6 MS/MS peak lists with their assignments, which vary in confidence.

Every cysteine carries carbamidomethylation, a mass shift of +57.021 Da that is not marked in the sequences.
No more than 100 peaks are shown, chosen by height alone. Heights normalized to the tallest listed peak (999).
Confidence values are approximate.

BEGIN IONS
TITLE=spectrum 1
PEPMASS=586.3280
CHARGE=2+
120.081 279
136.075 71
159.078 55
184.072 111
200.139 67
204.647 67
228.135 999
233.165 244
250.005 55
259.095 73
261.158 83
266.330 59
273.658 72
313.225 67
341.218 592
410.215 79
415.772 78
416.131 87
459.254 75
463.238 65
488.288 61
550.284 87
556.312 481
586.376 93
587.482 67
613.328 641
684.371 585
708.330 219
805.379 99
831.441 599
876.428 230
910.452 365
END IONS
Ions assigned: [(459.254, "y5"), (556.312, "y6"), (613.328, "y7"), (684.371, "y8"), (831.441, "y9"), (228.135, "b2"), (341.218, "b3"), (488.288, "b4"), (200.139, "a2"), (313.225, "a3"), (159.078, "internal GT"), (120.081, "imm(F)")]
Best candidate: [Carbamyl]-ALLFAGPPGTGK, good
Mods: carbamylation on the N-terminus
Formula: C54H86N14O15
Error: +1.5 ppm
Matched intensity: 66%

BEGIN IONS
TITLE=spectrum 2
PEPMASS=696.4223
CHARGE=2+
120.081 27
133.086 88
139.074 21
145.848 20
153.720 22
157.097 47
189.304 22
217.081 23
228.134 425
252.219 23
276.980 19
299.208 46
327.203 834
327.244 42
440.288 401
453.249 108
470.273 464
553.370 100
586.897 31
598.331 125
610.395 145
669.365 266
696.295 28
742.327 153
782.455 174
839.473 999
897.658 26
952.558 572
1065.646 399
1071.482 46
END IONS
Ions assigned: [(470.273, "y4"), (598.331, "y5"), (669.365, "y6"), (782.455, "y7"), (839.473, "y8"), (952.558, "y9"), (1065.646, "y10"), (157.097, "b1"), (228.134, "b2"), (327.203, "b3"), (440.288, "b4"), (553.370, "b5"), (610.395, "b6"), (453.249, "y4-17"), (299.208, "a3")]
Best candidate: [Carbamyl]-LAVLLGLAQPPTR, good
Mods: carbamylation on the N-terminus
Formula: C63H110N18O17
Error: +0.3 ppm
Matched intensity: 90%

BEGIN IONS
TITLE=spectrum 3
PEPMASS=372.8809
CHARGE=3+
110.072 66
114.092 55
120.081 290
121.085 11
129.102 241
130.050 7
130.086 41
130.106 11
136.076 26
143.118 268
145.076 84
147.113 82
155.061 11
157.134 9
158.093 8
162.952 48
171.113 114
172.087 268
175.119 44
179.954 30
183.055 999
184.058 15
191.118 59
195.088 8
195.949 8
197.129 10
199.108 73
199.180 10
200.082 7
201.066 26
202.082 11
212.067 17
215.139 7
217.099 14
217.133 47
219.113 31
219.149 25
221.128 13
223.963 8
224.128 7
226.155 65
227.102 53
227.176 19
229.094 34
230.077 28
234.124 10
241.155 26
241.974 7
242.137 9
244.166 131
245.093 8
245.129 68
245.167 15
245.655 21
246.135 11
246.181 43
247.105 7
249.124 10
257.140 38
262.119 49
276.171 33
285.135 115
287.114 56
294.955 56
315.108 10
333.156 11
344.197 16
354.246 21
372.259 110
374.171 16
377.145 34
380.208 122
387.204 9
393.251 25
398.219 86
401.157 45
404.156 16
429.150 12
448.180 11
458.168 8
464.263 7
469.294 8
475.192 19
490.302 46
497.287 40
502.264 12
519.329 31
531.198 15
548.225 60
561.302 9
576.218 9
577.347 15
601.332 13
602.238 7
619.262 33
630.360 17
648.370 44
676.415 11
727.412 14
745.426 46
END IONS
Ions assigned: [(147.113, "y1"), (246.181, "y2"), (393.251, "y3"), (197.129, "y3(2+)"), (490.302, "y4"), (245.655, "y4(2+)"), (285.135, "b2"), (398.219, "b3"), (497.287, "b4"), (129.102, "y1-18"), (130.086, "y1-17"), (601.332, "y5-18"), (380.208, "b3-18"), (257.140, "a2"), (469.294, "a4"), (344.197, "internal PFV"), (374.171, "internal EPF"), (110.072, "imm(H)"), (120.081, "imm(F)"), (121.085, "imm(F) 13C"), (130.106, "y1-18 13C")]
Best candidate: HFIVEPFVK selected as M+1, firm
Mods: none
Formula: C56H82N12O12
Matched intensity: 27%

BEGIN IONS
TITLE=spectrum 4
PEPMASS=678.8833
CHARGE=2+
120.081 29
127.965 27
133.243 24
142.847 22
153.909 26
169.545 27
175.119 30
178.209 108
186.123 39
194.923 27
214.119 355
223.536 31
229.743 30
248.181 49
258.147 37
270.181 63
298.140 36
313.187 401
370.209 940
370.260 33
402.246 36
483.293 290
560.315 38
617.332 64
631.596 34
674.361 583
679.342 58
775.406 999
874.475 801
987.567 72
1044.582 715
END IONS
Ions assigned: [(175.119, "y1"), (402.246, "y4"), (560.315, "y6"), (617.332, "y7"), (674.361, "y8"), (775.406, "y9"), (874.475, "y10"), (987.567, "y11"), (1044.582, "y12"), (214.119, "b2"), (313.187, "b3"), (370.209, "b4"), (483.293, "b5"), (186.123, "a2"), (258.147, "internal VTG"), (270.181, "internal LVG")]
Best candidate: [Carbamyl]-GLVGLVTGGASGLGR, good
Mods: carbamylation on the N-terminus
Formula: C57H101N19O19
Error: -0.0 ppm
Matched intensity: 91%

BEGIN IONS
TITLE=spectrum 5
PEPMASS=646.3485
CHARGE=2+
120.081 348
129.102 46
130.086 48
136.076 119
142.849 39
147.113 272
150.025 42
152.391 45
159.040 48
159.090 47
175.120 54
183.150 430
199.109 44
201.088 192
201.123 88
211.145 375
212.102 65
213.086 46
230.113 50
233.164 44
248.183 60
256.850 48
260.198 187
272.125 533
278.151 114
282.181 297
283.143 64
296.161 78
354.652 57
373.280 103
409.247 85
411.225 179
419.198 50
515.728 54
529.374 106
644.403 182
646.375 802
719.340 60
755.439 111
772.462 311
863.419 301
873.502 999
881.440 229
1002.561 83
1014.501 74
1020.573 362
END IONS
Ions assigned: [(147.113, "y1"), (260.198, "y2"), (373.280, "y3"), (529.374, "y5"), (644.403, "y6"), (772.462, "y7"), (873.502, "y8"), (1020.573, "y9"), (159.040, "b1"), (272.125, "b2"), (419.198, "b3"), (129.102, "y1-18"), (130.086, "y1-17"), (755.439, "y7-17"), (1002.561, "y9-18"), (1014.501, "b9-18"), (212.102, "internal TQ-18"), (230.113, "internal TQ"), (120.081, "imm(F)")]
Best candidate: [Carbamyl]-DLFTQDGVLLK, fair

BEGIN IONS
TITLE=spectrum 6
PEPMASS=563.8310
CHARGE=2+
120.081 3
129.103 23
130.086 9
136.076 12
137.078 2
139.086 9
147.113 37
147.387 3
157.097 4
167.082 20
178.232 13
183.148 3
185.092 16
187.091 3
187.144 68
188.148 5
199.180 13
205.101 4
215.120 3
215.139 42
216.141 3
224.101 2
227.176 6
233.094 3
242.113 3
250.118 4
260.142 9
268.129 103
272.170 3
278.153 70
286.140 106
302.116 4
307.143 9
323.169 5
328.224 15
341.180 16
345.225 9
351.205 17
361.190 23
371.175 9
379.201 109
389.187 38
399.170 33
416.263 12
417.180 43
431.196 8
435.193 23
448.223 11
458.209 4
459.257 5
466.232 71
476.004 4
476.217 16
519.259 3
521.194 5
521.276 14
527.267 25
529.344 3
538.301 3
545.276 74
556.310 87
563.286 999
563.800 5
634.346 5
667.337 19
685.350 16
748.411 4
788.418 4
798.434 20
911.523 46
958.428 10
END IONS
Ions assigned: [(147.113, "y1"), (459.257, "y4"), (556.310, "y5"), (685.350, "y6"), (798.434, "y7"), (911.523, "y8"), (215.139, "b2"), (328.224, "b3"), (129.103, "y1-18"), (130.086, "y1-17"), (538.301, "y5-18"), (667.337, "y6-18"), (187.144, "a2"), (323.169, "internal PPQ"), (188.148, "a2 13C"), (216.141, "b2 13C")]
Best candidate: TILIEPPQSK selected as M+1, firm
Mods: none
Formula: C51H88N12O16
Matched intensity: 17%

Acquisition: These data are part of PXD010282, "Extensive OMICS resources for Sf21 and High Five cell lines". The study's record names Spodoptera frugiperda and Trichoplusia ni. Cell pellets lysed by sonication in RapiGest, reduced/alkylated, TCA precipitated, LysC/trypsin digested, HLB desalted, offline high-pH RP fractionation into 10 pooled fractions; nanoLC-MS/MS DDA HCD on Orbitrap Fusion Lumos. Digestion was done with trypsin. Fragments with a clear isotope pattern were recalculated as singly charged ions.